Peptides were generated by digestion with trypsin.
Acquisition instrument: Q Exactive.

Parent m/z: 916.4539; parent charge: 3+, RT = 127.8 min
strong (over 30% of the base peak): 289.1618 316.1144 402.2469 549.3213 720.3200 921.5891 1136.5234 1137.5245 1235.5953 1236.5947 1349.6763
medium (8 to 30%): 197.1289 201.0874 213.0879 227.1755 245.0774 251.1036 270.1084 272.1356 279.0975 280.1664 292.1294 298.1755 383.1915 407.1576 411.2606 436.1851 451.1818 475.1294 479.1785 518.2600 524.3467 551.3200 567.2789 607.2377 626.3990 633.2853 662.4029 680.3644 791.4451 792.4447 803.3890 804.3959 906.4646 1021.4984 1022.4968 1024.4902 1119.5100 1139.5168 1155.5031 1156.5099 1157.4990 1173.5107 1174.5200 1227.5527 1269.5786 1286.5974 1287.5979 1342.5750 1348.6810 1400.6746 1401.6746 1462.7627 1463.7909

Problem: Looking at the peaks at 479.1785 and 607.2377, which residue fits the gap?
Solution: It works out to 128.0592, which fits glutamine (Q) (residue mass 128.0586).

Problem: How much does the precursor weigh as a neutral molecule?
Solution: With 1.00728 as the proton mass, (m/z − 1.00728) × 3 = 2746.340 Da.

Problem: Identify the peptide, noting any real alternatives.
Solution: AEDYQIGPDPSLLLVDDDEIFLNR
Confidence: confident

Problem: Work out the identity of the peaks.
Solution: 201.0874 is b2 | 270.1084 is internal GPD | 272.1356 is y2-NH3 | 280.1664 is internal PSL-H2O | 289.1618 is y2 | 298.1755 is internal PSL | 316.1144 is b3 | 383.1915 is internal IGPD | 402.2469 is y3 | 407.1576 is internal DYQ | 411.2606 is internal PSLL | 451.1818 is a4 | 475.1294 is internal DDDE | 479.1785 is b4 | 524.3467 is internal PSLLL | 549.3213 is y4 | 607.2377 is b5 | 662.4029 is y5 | 720.3200 is b6 | 791.4451 is y6 | 792.4447 is y6 13C | 906.4646 is y7 | 1021.4984 is y8 | 1022.4968 is y8 13C | 1119.5100 is y9-NH3 | 1136.5234 is y9 | 1155.5031 is b11-H2O | 1156.5099 is b11-H2O 13C | 1173.5107 is b11 | 1174.5200 is b11 13C | 1235.5953 is y10 | 1269.5786 is b12-NH3 | 1286.5974 is b12 | 1348.6810 is y11 | 1349.6763 is y11 13C

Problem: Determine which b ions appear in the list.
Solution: b2, b3, b4, b5, b6, b11 and b12.

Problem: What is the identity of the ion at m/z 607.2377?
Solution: m/z 607.2377, ion b5, the first 5 residues (AEDYQ), charge 1+.

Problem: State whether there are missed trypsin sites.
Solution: No site was missed.

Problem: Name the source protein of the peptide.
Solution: Photosynthetic apparatus regulatory protein RegA (Pden_2781, A1B5S1), residues 2 to 25.